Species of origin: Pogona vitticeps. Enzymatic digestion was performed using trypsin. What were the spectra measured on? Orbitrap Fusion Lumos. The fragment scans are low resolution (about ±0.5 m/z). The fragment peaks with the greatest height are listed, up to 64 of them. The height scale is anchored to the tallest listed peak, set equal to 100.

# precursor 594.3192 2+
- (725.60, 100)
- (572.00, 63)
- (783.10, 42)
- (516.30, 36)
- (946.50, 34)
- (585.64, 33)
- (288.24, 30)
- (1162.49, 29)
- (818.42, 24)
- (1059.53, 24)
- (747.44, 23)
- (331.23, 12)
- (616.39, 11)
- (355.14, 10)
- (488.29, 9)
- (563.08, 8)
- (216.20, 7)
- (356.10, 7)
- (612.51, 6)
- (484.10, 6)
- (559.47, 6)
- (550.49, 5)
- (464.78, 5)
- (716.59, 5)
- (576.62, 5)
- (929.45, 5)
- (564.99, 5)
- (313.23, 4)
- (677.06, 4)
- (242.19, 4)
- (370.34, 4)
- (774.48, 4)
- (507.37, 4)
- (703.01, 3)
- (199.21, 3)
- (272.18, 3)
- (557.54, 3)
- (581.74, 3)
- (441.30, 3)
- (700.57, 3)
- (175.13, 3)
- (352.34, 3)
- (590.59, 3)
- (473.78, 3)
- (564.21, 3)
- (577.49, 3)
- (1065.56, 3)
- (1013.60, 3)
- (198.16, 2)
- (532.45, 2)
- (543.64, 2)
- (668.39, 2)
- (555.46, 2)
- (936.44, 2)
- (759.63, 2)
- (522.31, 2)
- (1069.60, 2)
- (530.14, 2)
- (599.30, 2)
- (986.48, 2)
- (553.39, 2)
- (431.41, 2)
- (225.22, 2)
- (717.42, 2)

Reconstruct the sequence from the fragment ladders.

From precursor m/z 594.3192 and charge 2+, the neutral mass comes to 1186.624 Da.

The y-ion series, read from the C-terminus, with a start of 19.018 (water plus a proton):
y1 175.13: +156.11 = R
y ion 431.41: +256.28 = a gap consistent with K/Q + K/Q
y ion 488.29: +56.88 = G
y ion 616.39: +128.10 = K/Q
y ion 747.44: +131.05 = M
y ion 818.42: +70.98 = A
y ion 946.50: +128.08 = K/Q
y ion 1059.53: +113.03 = L/I
What remains between the final y ion and the whole peptide (MH+)? 128.10 = K/Q

With a proton (1.007) as the starting point, the b ladder from the N-terminus reads:
b2 242.19: +241.18 = perhaps K/Q + L/I (order unknown)
b3 370.34: +128.15 = K/Q
b4 441.30: +70.96 = A
b ion 1013.60: +572.30 = a gap that this step does not resolve
From the last b ion up to MH+ less water: 156.02 = R

That gives (K/Q)L(K/Q)AM(K/Q)G[gap 256.28]R; these steps do not settle the rest. I and L are not distinguished.

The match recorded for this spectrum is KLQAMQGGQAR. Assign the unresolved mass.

The gap of 256.28 is GQA, calculated 256.117.
The whole peptide comes to 1186.624 Da, against 1186.624 measured.

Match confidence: confident
Assigned peaks:
y(1): 175.13
b(2)-NH3: 225.22
b(2): 242.19
b(3)-H2O: 352.34
b(3): 370.34
y(4): 431.41
b(4): 441.30
y(9)(2+): 473.78
y(5): 488.29
p-H2O(2+): 585.64
y(6)-NH3: 599.30
y(6): 616.39
y(7): 747.44
y(8): 818.42
y(9)-NH3: 929.45
y(9): 946.50
b(10): 1013.60
y(10): 1059.53